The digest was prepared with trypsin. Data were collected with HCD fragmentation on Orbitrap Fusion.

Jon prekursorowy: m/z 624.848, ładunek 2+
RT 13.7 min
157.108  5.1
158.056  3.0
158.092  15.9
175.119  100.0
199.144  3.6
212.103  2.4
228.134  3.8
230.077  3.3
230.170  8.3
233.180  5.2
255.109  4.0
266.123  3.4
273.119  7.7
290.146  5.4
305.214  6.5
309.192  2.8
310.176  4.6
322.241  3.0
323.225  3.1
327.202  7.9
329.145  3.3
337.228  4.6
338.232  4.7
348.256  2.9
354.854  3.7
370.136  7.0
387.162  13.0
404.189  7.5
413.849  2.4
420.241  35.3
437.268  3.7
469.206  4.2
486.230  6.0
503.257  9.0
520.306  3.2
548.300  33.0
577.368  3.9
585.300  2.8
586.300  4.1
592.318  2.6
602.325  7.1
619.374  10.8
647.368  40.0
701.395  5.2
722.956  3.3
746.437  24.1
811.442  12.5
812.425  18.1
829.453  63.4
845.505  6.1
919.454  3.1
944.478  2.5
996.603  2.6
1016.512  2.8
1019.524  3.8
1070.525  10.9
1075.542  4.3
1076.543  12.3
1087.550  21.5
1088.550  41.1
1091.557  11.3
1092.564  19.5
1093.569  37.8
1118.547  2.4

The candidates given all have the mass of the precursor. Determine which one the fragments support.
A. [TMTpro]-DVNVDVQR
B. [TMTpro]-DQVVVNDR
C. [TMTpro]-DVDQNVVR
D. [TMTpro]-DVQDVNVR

Option B. The number of matched b and y ions is 3 for A, 12 for B, 3 for C and 5 for D.

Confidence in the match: firm
Fragment matches: y1 175.119 | y2 290.146 | y3 404.189 | y4 503.257 | y5 602.325 | y6 701.395 | y7 829.453 | b1 420.241 | b2 548.300 | b3 647.368 | b4 746.437 | b5 845.505 | y1-H2O 157.108 | y1-NH3 158.092 | y2-NH3 273.119 | y3-NH3 387.162 | y4-NH3 486.230 | y5-NH3 585.300 | y7-H2O 811.442 | y7-NH3 812.425 | a2 520.306 | a3 619.374 | int VV 199.144 | int QV 228.134 | int ND 230.077 | int QVV 327.202 | int VND 329.145 | whole tag 305.214